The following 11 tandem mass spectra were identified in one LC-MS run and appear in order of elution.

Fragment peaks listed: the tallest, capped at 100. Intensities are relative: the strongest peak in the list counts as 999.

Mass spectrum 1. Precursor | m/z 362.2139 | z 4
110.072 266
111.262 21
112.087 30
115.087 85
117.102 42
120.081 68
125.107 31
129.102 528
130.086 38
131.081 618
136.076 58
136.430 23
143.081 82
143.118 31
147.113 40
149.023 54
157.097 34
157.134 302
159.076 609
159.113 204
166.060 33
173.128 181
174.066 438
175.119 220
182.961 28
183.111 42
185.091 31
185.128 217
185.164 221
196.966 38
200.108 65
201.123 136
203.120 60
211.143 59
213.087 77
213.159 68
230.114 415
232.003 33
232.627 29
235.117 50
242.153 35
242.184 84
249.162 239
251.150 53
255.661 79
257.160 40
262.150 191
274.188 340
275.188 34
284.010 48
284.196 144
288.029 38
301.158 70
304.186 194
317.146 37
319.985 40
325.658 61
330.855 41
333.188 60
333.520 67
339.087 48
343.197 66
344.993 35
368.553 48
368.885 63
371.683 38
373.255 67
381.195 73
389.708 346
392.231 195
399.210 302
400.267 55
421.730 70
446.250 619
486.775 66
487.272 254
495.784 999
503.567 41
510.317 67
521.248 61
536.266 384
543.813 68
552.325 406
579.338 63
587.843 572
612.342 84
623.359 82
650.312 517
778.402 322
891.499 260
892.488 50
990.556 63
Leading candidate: LSAAIVLKNHHSR (0.99)
Peak identities:
H immonium: 110.072
R-NH3 immonium: 112.087
internal AA-CO: 115.087
internal SA-CO: 131.081
internal AA: 143.081
internal AI-CO: 157.134
internal SA: 159.076
a2: 173.128
y1: 175.119
b2-H2O: 183.111
internal AI: 185.128
internal IV-CO: 185.164
y3++: 200.108
b2: 201.123
internal IV: 213.159
internal SAA: 230.114
internal LK: 242.184
y2: 262.150
internal AIV: 284.196
y5-NH3++: 317.146
y5++: 325.658
y8+++: 330.855
b4: 343.197
y9+++: 368.553
y9+++ isotope: 368.885
y3-H2O: 381.195
y6++: 389.708
y10+++: 392.231
y3: 399.210
y7++: 446.250
y8-H2O++: 486.775
y8-NH3++: 487.272
y8++: 495.784
y4: 536.266
y9-NH3++: 543.813
y9++: 552.325
y10-NH3++: 579.338
y10++: 587.843
y11++: 623.359
y5: 650.312
y6: 778.402
y7: 891.499
y8: 990.556

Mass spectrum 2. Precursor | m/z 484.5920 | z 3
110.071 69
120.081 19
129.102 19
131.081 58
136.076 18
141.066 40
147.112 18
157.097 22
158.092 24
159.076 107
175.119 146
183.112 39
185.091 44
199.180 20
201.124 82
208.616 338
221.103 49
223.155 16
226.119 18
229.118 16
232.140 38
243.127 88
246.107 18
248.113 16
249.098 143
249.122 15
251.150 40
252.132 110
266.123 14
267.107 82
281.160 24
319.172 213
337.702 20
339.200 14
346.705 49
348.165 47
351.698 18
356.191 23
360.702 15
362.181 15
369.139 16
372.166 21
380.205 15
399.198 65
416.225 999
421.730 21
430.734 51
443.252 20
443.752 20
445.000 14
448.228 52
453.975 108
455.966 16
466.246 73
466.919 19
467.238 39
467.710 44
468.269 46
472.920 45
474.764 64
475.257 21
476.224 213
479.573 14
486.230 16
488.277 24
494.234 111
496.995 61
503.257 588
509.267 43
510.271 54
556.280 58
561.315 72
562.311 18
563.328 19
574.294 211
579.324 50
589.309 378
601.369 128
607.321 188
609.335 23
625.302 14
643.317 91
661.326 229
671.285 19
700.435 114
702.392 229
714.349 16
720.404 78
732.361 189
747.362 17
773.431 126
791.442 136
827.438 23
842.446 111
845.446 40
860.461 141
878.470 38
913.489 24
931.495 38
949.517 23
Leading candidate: Q[+0.9840]VQHILASASPSGR (0.99)
Peak identities:
H immonium: 110.071
internal AS-CO: 131.081
internal AS-H2O: 141.066
internal SP-CO: 157.097
y1-NH3: 158.092
internal AS: 159.076
y1: 175.119
internal SP: 185.091
a2: 201.124
y4++: 208.616
internal HI-CO: 223.155
b2: 229.118
y2: 232.140
y5-H2O++: 243.127
internal SAS: 246.107
internal HI: 251.150
y5++: 252.132
internal QH: 266.123
y3: 319.172
b6-H2O++: 351.698
b6++: 360.702
y4-NH3: 399.198
y4: 416.225
b8-H2O++: 430.734
b9++: 475.257
b4-H2O: 476.224
y5-NH3: 486.230
b4: 494.234
y5: 503.257
y6-H2O: 556.280
y6: 574.294
a5: 579.324
b5-H2O: 589.309
b5: 607.321
y7-H2O: 643.317
y7: 661.326
b6-H2O: 702.392
y8-H2O: 714.349
b6: 720.404
y8: 732.361
b7-H2O: 773.431
b7: 791.442
y9-H2O: 827.438
y9: 845.446
b8-H2O: 860.461
b8: 878.470
b9-H2O: 931.495
b9: 949.517

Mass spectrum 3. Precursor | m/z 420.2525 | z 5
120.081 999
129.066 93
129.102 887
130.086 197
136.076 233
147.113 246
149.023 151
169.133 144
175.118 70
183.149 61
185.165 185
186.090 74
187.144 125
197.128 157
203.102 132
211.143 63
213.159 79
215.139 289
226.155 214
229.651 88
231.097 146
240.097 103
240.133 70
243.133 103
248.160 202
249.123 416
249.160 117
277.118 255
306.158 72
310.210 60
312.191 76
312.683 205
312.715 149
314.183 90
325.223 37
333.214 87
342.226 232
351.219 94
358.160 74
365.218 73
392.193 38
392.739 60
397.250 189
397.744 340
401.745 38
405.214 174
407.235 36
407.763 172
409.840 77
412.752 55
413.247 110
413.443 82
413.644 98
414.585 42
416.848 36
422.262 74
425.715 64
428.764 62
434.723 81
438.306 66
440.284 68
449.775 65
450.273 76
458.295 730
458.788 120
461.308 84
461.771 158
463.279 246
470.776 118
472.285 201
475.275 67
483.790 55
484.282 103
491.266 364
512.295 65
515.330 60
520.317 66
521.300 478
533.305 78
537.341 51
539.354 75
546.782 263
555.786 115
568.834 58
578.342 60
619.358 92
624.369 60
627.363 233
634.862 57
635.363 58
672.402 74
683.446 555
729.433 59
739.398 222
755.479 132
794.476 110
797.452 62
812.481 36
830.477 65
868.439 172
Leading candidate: KFEKPVLTLTEQPKPLTK (0.99)
Peak identities:
F immonium: 120.081
y1-H2O: 129.102
y1-NH3: 130.086
y1: 147.113
internal PV-CO: 169.133
internal PL-CO: 183.149
internal VL-CO: 185.165
internal LT-CO: 187.144
internal PV: 197.128
internal TE-CO: 203.102
internal PL: 211.143
internal VL: 213.159
internal LT: 215.139
internal KP: 226.155
y4++: 229.651
internal TE: 231.097
y2: 248.160
internal FE-CO: 249.123
internal FE: 277.118
internal PVL: 310.210
internal PLT: 312.191
y8+++: 314.183
internal KPV: 325.223
y6++: 342.226
b6++: 365.218
y7-H2O++: 397.250
y7-NH3++: 397.744
b3: 405.214
b7-H2O++: 412.752
b7-NH3++: 413.247
parent-NH3^5: 416.848
internal KPVL: 438.306
y4-H2O: 440.284
y4: 458.295
y8-H2O++: 461.771
b8-H2O++: 463.279
y8++: 470.776
b8++: 472.285
y9-H2O++: 512.295
b9-NH3++: 520.317
y9++: 521.300
b4: 533.305
internal PKPLT: 537.341
y10-H2O++: 568.834
y11-H2O++: 619.358
b11-H2O++: 634.862
b11-NH3++: 635.363
y6: 683.446
b6: 729.433
y7-NH3: 794.476

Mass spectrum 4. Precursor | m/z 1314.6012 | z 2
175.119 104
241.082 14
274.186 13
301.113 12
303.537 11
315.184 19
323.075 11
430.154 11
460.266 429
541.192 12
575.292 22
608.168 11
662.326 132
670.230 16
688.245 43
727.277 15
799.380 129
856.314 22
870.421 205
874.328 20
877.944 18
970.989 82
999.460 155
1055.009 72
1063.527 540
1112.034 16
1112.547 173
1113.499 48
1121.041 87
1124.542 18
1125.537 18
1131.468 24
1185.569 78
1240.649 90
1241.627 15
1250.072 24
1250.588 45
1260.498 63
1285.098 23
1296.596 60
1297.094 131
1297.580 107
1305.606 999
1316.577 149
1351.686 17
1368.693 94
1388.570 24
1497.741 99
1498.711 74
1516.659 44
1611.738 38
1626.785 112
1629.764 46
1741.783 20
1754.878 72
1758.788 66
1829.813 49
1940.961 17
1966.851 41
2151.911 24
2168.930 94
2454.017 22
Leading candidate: EEEDGQWKEEQKLEAHSDWVR (0.99)
Peak identities:
y1: 175.119
b2-H2O: 241.082
y2: 274.186
internal DGQ: 301.113
internal WK: 315.184
internal EDGQ: 430.154
y3: 460.266
y4: 575.292
y5: 662.326
b6-H2O: 670.230
b6: 688.245
y6: 799.380
b7-H2O: 856.314
y7: 870.421
b7: 874.328
y14++: 877.944
y15++: 970.989
y8: 999.460
y17-NH3++: 1055.009
y17++: 1063.527
y18-H2O++: 1112.034
y9: 1112.547
y18++: 1121.041
b9: 1131.468
y19++: 1185.569
y10: 1240.649
y20++: 1250.072
b10: 1260.498
parent-H2O++: 1305.606
y11-NH3: 1351.686
y11: 1368.693
b11: 1388.570
y12: 1497.741
b12: 1516.659
b13-H2O: 1611.738
y13: 1626.785
b13: 1629.764
b14-NH3: 1741.783
y14: 1754.878
b14: 1758.788
b15: 1829.813
y15: 1940.961
b16: 1966.851
b18-NH3: 2151.911
b18: 2168.930

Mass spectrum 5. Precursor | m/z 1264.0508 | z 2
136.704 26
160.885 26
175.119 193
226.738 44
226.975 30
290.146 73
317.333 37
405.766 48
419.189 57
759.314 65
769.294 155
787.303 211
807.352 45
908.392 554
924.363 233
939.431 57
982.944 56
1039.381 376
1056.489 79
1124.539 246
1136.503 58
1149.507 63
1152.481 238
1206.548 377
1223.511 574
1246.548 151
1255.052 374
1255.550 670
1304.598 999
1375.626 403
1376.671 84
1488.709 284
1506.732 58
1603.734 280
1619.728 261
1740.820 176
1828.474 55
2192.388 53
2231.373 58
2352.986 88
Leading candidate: DNGEFSHHDLAPALDTGTTEEDR (0.99)
Peak identities:
y1: 175.119
y2: 290.146
y3: 419.189
b7-H2O: 769.294
b7: 787.303
y7: 807.352
y8: 908.392
b8: 924.363
y17++: 939.431
y18++: 982.944
b9: 1039.381
y19++: 1056.489
y10: 1136.503
y21++: 1149.507
b10: 1152.481
y22++: 1206.548
b11: 1223.511
parent-H2O++: 1255.052
parent-NH3++: 1255.550
y12: 1304.598
y13: 1375.626
y14: 1488.709
y15: 1603.734
b15: 1619.728
y16: 1740.820
b22: 2352.986

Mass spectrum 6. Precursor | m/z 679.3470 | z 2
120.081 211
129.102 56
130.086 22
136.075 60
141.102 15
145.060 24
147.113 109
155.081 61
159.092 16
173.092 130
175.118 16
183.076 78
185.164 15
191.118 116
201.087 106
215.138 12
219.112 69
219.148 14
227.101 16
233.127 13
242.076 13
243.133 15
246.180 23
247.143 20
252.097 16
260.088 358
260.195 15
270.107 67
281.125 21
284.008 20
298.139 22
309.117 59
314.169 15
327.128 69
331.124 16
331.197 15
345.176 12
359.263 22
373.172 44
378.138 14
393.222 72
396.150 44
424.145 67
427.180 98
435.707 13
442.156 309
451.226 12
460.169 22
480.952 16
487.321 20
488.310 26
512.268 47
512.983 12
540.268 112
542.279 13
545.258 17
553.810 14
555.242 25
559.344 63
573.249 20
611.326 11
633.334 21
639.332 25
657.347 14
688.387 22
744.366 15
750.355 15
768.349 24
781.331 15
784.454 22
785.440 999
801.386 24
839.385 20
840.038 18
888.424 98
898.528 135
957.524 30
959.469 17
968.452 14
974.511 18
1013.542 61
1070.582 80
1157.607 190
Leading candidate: EASGDLPEAQ[+0.9840]IVK (0.99)
Peak identities:
y1-H2O: 129.102
y1-NH3: 130.086
internal SG: 145.060
y1: 147.113
a2: 173.092
b2-H2O: 183.076
b2: 201.087
internal Q[+0.9840]I-CO: 215.138
internal PE: 227.101
internal SGD-H2O: 242.076
internal Q[+0.9840]I: 243.133
y2: 246.180
internal SGD: 260.088
b3-H2O: 270.107
internal PEA: 298.139
internal AQ[+0.9840]I: 314.169
b4-H2O: 327.128
internal ASGD: 331.124
y3: 359.263
internal SGDL: 373.172
y7++: 393.222
internal PEAQ[+0.9840]: 427.180
b5-H2O: 442.156
b5: 460.169
y4: 488.310
internal PEAQ[+0.9840]I: 540.268
a6: 545.258
b6-H2O: 555.242
y5: 559.344
b6: 573.249
internal PEAQ[+0.9840]IV: 639.332
y6: 688.387
b8-H2O: 781.331
y7: 785.440
y8: 898.528
y9: 1013.542
y10: 1070.582
y11: 1157.607

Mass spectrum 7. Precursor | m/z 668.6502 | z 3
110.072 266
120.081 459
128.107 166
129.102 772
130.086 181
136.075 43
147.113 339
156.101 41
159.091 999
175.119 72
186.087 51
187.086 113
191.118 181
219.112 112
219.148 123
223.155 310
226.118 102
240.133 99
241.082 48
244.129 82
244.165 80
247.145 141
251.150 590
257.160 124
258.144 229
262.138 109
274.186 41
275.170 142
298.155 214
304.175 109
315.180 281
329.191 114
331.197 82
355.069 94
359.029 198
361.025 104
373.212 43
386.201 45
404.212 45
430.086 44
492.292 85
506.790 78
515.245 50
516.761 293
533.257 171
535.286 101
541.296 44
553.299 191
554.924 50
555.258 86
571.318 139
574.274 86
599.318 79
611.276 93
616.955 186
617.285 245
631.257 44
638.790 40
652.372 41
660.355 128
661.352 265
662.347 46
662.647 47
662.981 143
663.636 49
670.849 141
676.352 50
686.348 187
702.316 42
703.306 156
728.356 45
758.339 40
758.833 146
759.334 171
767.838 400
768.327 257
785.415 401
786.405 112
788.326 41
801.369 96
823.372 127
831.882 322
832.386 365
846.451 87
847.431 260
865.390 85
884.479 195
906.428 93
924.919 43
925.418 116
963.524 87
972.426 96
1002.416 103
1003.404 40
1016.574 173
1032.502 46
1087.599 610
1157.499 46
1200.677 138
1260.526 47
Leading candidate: [+42.0106]-LWKEEEDGQWKEEQK (0.99)
Peak identities:
a1: 128.107
y1-H2O: 129.102
y1-NH3: 130.086
y1: 147.113
b1: 156.101
W immonium: 159.091
y2-H2O: 257.160
y2-NH3: 258.144
y2: 275.170
y3-H2O: 386.201
y3: 404.212
y4-H2O: 515.245
y8++: 516.761
y4: 533.257
y13+++: 554.924
y13+++ isotope: 555.258
a4: 571.318
y9++: 574.274
b4: 599.318
y10++: 638.790
y5: 661.352
parent-H2O+++: 662.647
parent-NH3+++: 662.981
y11++: 703.306
b5: 728.356
y12-H2O++: 758.833
y12-NH3++: 759.334
y12++: 767.838
y13-NH3++: 823.372
y13++: 831.882
y13++ isotope: 832.386
y6: 847.431
b13++: 865.390
y14++: 924.919
b7: 972.426
y8: 1032.502
b9: 1157.499

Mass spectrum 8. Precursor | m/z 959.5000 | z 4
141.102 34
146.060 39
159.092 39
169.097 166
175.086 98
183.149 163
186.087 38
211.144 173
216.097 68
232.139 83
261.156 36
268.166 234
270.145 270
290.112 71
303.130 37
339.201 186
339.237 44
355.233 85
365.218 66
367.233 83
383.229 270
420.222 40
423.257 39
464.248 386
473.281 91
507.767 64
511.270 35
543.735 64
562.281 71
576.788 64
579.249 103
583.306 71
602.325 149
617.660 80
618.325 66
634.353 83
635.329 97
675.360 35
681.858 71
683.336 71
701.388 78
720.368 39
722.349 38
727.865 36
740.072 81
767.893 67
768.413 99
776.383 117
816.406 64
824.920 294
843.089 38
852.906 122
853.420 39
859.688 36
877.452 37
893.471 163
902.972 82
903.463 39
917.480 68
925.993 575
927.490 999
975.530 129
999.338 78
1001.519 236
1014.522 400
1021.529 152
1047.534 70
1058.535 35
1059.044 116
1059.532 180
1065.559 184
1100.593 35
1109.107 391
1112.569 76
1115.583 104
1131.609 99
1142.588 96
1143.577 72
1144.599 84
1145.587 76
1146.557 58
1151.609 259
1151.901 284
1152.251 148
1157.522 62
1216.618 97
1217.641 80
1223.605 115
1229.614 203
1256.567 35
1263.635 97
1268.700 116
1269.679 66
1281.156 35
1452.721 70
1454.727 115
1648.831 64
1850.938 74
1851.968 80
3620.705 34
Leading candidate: TAPLPPASQTTPLQMALN[+0.9840]GKPAPPPQSQSPEVEQLGR (0.99)
Peak identities:
internal AP-CO: 141.102
internal AP: 169.097
internal PL-CO: 183.149
internal PL: 211.144
internal SQ: 216.097
y2: 232.139
b3: 270.145
internal SQS: 303.130
internal PLQ: 339.201
a4: 355.233
b4-H2O: 365.218
b4: 383.229
internal PPPQ: 420.222
y8++: 464.248
y4: 473.281
y9++: 507.767
y5: 602.325
y6: 701.388
y13++: 727.865
y15-NH3++: 816.406
y15++: 824.920
y8: 927.490
y19++: 1001.519
y9: 1014.522
y20++: 1059.044
b11: 1065.559
y21++: 1115.583
y10: 1142.588
b12-H2O: 1144.599
b12-NH3: 1145.587
y23++: 1216.618
y11: 1229.614
y13: 1454.727
y15: 1648.831

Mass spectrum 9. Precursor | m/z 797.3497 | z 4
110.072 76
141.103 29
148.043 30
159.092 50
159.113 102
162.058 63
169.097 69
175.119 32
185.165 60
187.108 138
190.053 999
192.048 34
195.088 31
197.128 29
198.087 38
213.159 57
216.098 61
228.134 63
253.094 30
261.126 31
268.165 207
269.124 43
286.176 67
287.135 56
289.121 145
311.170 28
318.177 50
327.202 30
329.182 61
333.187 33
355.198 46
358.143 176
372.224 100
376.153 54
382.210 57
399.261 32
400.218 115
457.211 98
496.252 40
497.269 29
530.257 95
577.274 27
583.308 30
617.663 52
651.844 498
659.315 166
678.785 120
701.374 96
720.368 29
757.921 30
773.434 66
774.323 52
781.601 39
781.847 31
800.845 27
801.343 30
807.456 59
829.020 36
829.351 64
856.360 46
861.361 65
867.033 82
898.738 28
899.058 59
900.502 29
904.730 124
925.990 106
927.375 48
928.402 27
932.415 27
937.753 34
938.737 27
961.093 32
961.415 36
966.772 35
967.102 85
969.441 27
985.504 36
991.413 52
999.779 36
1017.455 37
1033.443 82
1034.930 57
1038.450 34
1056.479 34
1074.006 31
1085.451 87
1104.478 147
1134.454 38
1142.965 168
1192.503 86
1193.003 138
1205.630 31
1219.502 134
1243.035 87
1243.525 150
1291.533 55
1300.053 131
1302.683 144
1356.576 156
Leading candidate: [+42.0106]-M[+15.9949]VSVINTVDTSHEDMIHDAQMDYYGTR (0.99)
Peak identities:
H immonium: 110.072
internal VS-CO: 159.113
a1: 162.058
internal VS-H2O: 169.097
y1: 175.119
internal VI-CO: 185.165
internal VS: 187.108
b1: 190.053
internal NT-H2O: 198.087
internal VI: 213.159
internal NT: 216.098
internal IN: 228.134
internal HD: 253.094
a2: 261.126
internal VSV-H2O: 268.165
internal VSV: 286.176
b2: 289.121
internal INT-H2O: 311.170
internal VIN: 327.202
internal INT: 329.182
y3: 333.187
b3-H2O: 358.143
b3: 376.153
internal VSVI: 399.261
b4-H2O: 457.211
y4: 496.252
y5: 659.315
y11++: 678.785
y13++: 800.845
y13++ isotope: 801.343
y21+++: 829.020
y21+++ isotope: 829.351
y22+++: 867.033
y23+++: 904.730
y24+++: 937.753
y16++: 991.413
y26+++: 999.779
y8: 1033.443
y17++: 1034.930
y18++: 1085.451
y9: 1104.478
y19-NH3++: 1134.454
y19++: 1142.965
y20++: 1192.503
y20++ isotope: 1193.003
y10: 1219.502
y21++: 1243.035
y22-NH3++: 1291.533
y22++: 1300.053
y11: 1356.576

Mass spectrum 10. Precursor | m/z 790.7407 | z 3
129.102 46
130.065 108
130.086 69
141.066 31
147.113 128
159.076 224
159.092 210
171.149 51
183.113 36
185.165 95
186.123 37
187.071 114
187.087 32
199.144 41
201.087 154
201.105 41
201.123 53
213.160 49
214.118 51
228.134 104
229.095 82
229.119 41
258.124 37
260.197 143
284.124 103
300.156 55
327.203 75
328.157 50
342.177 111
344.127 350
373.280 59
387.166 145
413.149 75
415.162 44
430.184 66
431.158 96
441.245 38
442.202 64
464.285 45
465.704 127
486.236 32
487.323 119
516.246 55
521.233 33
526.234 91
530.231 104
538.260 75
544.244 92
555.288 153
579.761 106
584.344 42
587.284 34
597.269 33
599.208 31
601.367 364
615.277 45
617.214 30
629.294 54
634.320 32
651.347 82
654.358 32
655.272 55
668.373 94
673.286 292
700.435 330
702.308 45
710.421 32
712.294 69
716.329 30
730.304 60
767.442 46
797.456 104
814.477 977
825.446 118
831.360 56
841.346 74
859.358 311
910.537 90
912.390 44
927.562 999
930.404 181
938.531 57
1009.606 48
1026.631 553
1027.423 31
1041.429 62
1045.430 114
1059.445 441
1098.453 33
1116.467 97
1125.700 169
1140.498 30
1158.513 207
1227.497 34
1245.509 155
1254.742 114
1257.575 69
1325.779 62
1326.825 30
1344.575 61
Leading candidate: DAPMDSIEWAEVVINVNNILK (0.99)
Peak identities:
y1-H2O: 129.102
y1-NH3: 130.086
y1: 147.113
a2: 159.076
W immonium: 159.092
internal VV-CO: 171.149
internal SI-H2O: 183.113
internal VI-CO: 185.165
internal NV-CO: 186.123
b2: 187.071
internal VV: 199.144
internal AE: 201.087
internal SI: 201.123
internal VI: 213.160
internal NV: 214.118
internal IN: 228.134
internal EV: 229.119
internal WA: 258.124
y2: 260.197
b3: 284.124
internal AEV: 300.156
internal VIN: 327.203
internal NNI: 342.177
internal PMD: 344.127
y3: 373.280
internal EWA: 387.166
b4: 415.162
internal PMDS: 431.158
internal INVN: 441.245
internal NVNN: 442.202
y8++: 464.285
internal WAEV: 486.236
y4: 487.323
internal SIEW: 516.246
internal PMDSI: 544.244
y5-NH3: 584.344
b6-H2O: 599.208
y5: 601.367
internal PMDSIE: 673.286
y6: 700.435
a7: 702.308
b7-H2O: 712.294
b7: 730.304
y7-NH3: 797.456
y7: 814.477
a8: 831.360
b8-H2O: 841.346
b8: 859.358
y8-NH3: 910.537
y8: 927.562
y9-NH3: 1009.606
y9: 1026.631
b9-H2O: 1027.423
b9: 1045.430
b10-H2O: 1098.453
b10: 1116.467
y10: 1125.700
b11-H2O: 1227.497
b11: 1245.509
y11: 1254.742
y12: 1325.779
b12: 1344.575

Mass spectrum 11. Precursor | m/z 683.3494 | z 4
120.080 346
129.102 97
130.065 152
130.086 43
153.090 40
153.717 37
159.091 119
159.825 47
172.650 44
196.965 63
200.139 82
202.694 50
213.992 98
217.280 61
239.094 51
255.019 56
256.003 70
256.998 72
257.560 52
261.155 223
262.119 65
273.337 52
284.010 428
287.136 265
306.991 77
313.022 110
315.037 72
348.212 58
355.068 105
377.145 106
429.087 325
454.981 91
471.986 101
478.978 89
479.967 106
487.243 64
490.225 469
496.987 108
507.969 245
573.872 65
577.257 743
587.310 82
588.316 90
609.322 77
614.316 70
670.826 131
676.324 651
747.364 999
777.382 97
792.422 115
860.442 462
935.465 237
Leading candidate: FNDVVWHVSWSITANILAVSGGDNK picked at isotope +1 (0.90)
Peak identities:
F immonium: 120.080
y1-H2O: 129.102
y1-NH3: 130.086
W immonium: 159.091
y2: 261.155
b2: 262.119
internal TAN: 287.136
b3: 377.145
y5: 490.225
y6: 577.257
y7: 676.324
y8: 747.364
b13-H2O++: 777.382
y9: 860.442
b16++: 935.465

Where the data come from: The analysed material came from Homo sapiens. The sample was digested using trypsin. Fragmentation type: HCD.